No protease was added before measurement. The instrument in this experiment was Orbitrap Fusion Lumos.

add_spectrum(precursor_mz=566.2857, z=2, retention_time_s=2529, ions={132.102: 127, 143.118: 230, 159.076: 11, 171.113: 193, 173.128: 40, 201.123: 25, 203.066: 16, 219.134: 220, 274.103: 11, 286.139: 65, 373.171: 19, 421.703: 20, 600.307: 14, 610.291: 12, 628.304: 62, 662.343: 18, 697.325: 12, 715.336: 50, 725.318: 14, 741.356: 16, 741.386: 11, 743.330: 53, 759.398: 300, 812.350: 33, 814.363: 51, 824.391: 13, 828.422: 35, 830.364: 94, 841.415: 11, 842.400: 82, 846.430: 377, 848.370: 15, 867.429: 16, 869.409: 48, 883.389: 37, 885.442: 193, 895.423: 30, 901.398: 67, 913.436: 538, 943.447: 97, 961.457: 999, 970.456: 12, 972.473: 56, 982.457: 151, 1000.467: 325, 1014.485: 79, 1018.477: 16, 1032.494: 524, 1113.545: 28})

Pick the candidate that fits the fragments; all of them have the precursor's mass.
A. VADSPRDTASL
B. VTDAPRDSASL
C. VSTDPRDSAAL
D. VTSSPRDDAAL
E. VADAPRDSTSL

A
How many b and y ions match? 15 for A, 8 for B, 3 for C, 4 for D and 9 for E.

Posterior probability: 0.99
Fragment assignments: 132.10 = y1 | 219.13 = y2 | 662.34 = y6 | 759.40 = y7 | 846.43 = y8 | 961.46 = y9 | 1032.49 = y10 | 171.11 = b2 | 286.14 = b3 | 373.17 = b4 | 741.36 = b7 | 842.40 = b8 | 421.70 = b8++ | 913.44 = b9 | 1000.47 = b10 | 201.12 = y2-H2O | 741.39 = y7-H2O | 828.42 = y8-H2O | 943.45 = y9-H2O | 1014.49 = y10-H2O | 824.39 = b8-H2O | 895.42 = b9-H2O | 982.46 = b10-H2O | 143.12 = a2 | 885.44 = a9 | 972.47 = a10 | 159.08 = int AS | 203.07 = int DS | 274.10 = int ADS | 628.30 = int PRDTAS